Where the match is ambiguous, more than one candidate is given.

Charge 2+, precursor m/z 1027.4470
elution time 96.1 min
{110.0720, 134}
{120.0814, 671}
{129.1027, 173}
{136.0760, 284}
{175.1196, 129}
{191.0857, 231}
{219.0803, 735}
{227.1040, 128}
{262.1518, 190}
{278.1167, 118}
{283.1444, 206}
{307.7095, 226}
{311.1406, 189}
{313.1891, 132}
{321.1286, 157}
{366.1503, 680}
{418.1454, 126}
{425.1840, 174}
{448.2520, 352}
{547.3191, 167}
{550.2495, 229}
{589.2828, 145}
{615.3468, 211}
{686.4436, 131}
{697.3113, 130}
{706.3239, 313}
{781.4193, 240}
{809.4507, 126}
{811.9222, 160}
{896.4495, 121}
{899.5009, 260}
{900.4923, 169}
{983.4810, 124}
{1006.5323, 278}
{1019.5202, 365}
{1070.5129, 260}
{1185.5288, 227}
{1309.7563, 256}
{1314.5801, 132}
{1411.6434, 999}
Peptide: SMFYNPEDSSDSFVSVSR
How sure: 99%
Molecular formula: C88H128N22O33S | Error: +2.9 ppm | Matched intensity: 67% | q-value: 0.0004 | Stretches of unproven order: S1-M2, Y4-N5, S12-F13, S15-V16
Matched peaks:
- 1411.6434: y13
- 219.0803: b2
- 366.1503: b3
- 120.0814: Imm-F
- 448.2520: y4
- 706.3239: y13++
- 136.0760: Imm-Y
- 1070.5129: y10
- 781.4193: y7
- 191.0857: a2
- 1185.5288: y11
- 283.1444: internal FY-CO
- 262.1518: y2
- 311.1406: internal FY
- 425.1840: internal FYN
- 547.3191: y5
- 1314.5801: y12
- 697.3113: y13-H2O++
- 175.1196: y1
- 227.1040: internal PE
- 983.4810: y9
- 896.4495: y8
- 278.1167: internal YN

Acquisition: Biological source: Marchantia polymorpha. The proteins had been digested by trypsin. The instrument was Q Exactive, and the fragmentation method was HCD.